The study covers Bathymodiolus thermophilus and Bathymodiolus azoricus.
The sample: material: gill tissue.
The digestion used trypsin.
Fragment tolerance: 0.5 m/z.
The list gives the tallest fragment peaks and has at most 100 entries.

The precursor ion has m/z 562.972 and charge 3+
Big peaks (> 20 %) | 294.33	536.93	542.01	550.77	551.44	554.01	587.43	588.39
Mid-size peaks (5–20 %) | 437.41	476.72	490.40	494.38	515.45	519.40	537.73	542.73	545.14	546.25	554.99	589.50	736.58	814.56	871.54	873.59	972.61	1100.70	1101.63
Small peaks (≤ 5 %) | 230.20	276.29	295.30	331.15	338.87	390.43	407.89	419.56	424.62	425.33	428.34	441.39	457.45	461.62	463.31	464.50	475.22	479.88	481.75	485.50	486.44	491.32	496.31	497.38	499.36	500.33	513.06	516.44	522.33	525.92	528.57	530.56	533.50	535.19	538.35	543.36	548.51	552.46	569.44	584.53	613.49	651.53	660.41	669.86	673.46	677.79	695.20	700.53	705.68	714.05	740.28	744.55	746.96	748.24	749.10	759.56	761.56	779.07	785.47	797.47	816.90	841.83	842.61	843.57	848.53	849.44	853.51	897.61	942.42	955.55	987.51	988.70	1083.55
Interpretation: ITKADGSAENLPTLTR, 99%
Modifications: none | Theoretical neutral mass: 1685.8948 Da | Explained intensity: 50% | Precursor neutral mass: 1685.894 Da
Ions assigned:
y5+: 587.43
y10++: 551.44
b11++: 550.77
b11-H2O++: 542.01
y5+ iso1: 588.39
b10++: 494.38
b11+: 1100.70
b9++: 437.41
y4+: 490.40
y7+: 814.56
b9+: 873.59
b7+: 673.46
b8+: 744.55
y2+: 276.29
b10+: 987.51
y6+: 700.53
b10+ iso1: 988.70
y4+ iso1: 491.32